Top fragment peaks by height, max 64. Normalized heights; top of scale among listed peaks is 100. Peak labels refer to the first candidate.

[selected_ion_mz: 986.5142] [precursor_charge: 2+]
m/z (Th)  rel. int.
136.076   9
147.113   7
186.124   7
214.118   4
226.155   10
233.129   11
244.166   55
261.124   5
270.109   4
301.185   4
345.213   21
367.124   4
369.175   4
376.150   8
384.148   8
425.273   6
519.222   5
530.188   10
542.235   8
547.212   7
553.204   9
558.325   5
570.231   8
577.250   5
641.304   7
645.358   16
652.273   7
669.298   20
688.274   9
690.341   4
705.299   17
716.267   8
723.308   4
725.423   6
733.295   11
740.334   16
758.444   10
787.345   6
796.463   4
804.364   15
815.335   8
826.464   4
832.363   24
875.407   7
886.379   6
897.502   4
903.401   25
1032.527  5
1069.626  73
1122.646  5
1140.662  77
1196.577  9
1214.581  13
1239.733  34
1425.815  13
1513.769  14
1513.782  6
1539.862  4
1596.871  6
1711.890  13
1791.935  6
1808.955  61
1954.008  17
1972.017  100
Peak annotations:
y1+ +K: 147.113
y2+ +P: 244.166
y3+ +T: 345.213
y5+ +NV: 558.325
y6+ +S: 645.358
y7+ +I: 758.444
y10+ +PTI: 1069.626
y11+ +A: 1140.662
y12+ +V: 1239.733
y13+ +W: 1425.815
y14+ +N: 1539.862
y15+ +G: 1596.871
y16+ +N[+0.9840]: 1711.890
y17+ +P: 1808.955
b2+ +YP: 261.124
b3+ +N[+0.9840]: 376.150
b5+ +GN: 547.212
b6+ +W: 733.295
b7+ +V: 832.363
b8+ +A: 903.401
b11+ +PTI: 1214.581
y2-H2O+: 226.155
y11-H2O+: 1122.646
y17-NH3+: 1791.935
b5-NH3+: 530.188
b6-NH3+: 716.267
b7-NH3+: 815.335
b8-NH3+: 886.379
b11-H2O+: 1196.577
a2+: 233.129
a5+: 519.222
a6+: 705.299
a7+: 804.364
a8+: 875.407
precursor+: 1972.017
internal NV-CO: 186.124
internal NV: 214.118
internal PN[+0.9840]G: 270.109
internal PTII: 425.273
internal PN[+0.9840]GNW: 570.231
internal PN[+0.9840]GNWV: 669.298
imm. Y: 136.076
Proposed sequence: YPN[+0.9840]GNWVAPTIISNVTPK - 0.99
Modified residues: deamidation on N3; Chemical formula: C91H138N22O27; Calculated monoisotopic mass: 1971.0102 Da; Error: +1.9 ppm; Matched intensity: 83%; Cleavages seen: 14 of 17; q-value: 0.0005; Neutral mass: 1971.014 Da

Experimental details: Source organism: Verticillium dahliae JR2. Mycelia grown 2 days in simulated xylem medium in light; GFP-trap pull-down; chloroform-methanol extraction; trypsin digestion with RapiGest; StageTip cleanup; LC-MS/MS on Q Exactive HF (HCD); MaxQuant/Perseus label-free analysis. The sample: strain: JR2; material: mycelium; medium: simulated xylem medium; time: 2 days; extract: GFP pull-down eluate. Proteins were subjected to digestion with trypsin. Which instrument? Q Exactive HF. Note that fragments of known charge are reported as if singly charged.